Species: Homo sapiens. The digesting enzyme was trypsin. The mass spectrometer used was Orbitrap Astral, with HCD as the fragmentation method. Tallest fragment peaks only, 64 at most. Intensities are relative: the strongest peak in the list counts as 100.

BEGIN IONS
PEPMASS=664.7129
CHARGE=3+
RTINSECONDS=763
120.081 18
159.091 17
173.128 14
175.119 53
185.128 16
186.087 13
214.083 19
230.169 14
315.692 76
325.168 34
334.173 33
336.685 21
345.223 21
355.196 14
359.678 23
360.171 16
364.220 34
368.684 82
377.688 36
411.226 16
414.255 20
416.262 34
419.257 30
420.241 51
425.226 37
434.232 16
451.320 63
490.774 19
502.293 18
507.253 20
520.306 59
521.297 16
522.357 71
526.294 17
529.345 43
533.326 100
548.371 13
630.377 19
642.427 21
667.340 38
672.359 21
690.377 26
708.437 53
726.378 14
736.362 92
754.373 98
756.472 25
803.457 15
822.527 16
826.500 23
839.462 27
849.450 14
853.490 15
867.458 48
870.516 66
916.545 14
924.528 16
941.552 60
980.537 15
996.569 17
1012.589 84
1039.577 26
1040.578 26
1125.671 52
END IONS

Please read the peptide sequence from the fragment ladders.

The precursor has m/z 664.7129 and charge 3+, which gives a neutral mass of 1991.117 Da.

y ladder as read from the C-terminus, with water plus a proton (19.018) as the base:
y1 175.119: +156.101 = R
y3 345.223: +170.104 = a gap consistent with A + V, or G + L/I
y4 416.262: +71.039 = A
y5 529.345: +113.083 = L/I
y6 642.427: +113.082 = L/I
y7 756.472: +114.045 = N
y8 870.516: +114.044 = N
y9 941.552: +71.036 = A
y10 1012.589: +71.037 = A
y11 1125.671: +113.082 = L/I
Whole peptide (MH+) minus the last y ion: 866.45 = a gap, left open

For the b series, read from the N-terminus and start from a proton (1.007):
b1 419.257: +418.250 = N with the terminal +304.21
b2 520.306: +101.049 = T
b3 667.340: +147.034 = M(+15.99)
b4 754.373: +87.033 = S
b5 867.458: +113.085 = L/I
b6 980.537: +113.079 = L/I

Together the steps give (+304.21)-NTM(+15.99)SLLAANNLLA[170.104]R, with each open stretch written as its mass. L = Leu or Ile.

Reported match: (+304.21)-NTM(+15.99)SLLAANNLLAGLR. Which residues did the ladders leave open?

170.104: GL, 170.106 by calculation
The peptide's calculated mass is 1991.116 Da.

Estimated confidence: 99%
Marked peaks: 754.373 (b(4)), 736.362 (b(4)-18), 1012.589 (y(10)), 870.516 (y(8)), 941.552 (y(9)), 520.306 (b(2)), 175.119 (y(1)), 1125.671 (y(11)), 867.458 (b(5)), 529.345 (y(5)), 667.340 (b(3)), 416.262 (y(4)), 419.257 (b(1)), 839.462 (a(5)), 690.377 (b(4)-64), 756.472 (y(7)), 642.427 (y(6)), 345.223 (y(3)), 502.293 (b(2)-18), 996.569 (prec(2+)), 924.528 (y(9)-17), 185.128 (internal-LA), 980.537 (b(6)), 803.457 (b(5)-64), 853.490 (y(8)-17), 726.378 (a(4)), 916.545 (b(6)-64), 849.450 (b(5)-18), 186.087 (internal-AN)